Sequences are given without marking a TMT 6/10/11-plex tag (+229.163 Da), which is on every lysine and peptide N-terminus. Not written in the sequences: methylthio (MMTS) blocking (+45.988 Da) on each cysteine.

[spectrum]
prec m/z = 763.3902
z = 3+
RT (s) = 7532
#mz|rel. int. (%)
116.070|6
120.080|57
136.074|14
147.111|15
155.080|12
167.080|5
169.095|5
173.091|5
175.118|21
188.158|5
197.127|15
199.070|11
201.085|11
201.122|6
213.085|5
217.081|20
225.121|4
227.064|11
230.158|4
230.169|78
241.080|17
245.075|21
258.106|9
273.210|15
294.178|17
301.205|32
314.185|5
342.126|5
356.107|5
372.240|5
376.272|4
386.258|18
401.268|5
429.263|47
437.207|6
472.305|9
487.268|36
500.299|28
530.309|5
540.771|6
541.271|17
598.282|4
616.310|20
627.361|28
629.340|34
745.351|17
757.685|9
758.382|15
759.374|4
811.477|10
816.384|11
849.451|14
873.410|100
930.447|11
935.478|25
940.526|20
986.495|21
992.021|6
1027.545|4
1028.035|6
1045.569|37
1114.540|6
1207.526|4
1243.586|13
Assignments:
* 1045.569 = y8
* 930.447 = y15^2
* 301.205 = b1
* 429.263 = b2
* 500.299 = b3
* 629.340 = b4
* 758.382 = b5
* 873.410 = b6
* 986.495 = b7
* 1114.540 = b8
* 1243.586 = b9
* 849.451 = b11^2
* 935.478 = b13^2
* 992.021 = b14^2
* 1027.545 = b15^2
* 217.081 = y2-H2O
* 273.210 = a1
* 401.268 = a2
* 472.305 = a3
* 173.091 = internal-AE-CO
* 201.085 = internal-AE
* 227.064 = internal-ED-H2O
* 245.075 = internal-ED
* 258.106 = internal-QE
* 530.309 = internal-KGD
* 627.361 = internal-PKGD
* 811.477 = internal-PKGDLA
* 230.169 = intact tag
Assignment: AQAEEDLQEPKGDLAES
Reliability: near certain
Modifications: only the fixed ones
Theoretical neutral mass: 2287.1585 Da
Bonds covered: 13 of 16
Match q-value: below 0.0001
Species: Rattus norvegicus
Stretches of unproven order: P10-K11, G12-D13, E16-S17

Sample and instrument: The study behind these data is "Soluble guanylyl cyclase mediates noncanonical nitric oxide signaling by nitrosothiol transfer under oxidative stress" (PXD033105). Species in the dataset: Mus musculus and Rattus norvegicus. The peptides result from digestion with trypsin. The measurements were made on Q Exactive HF.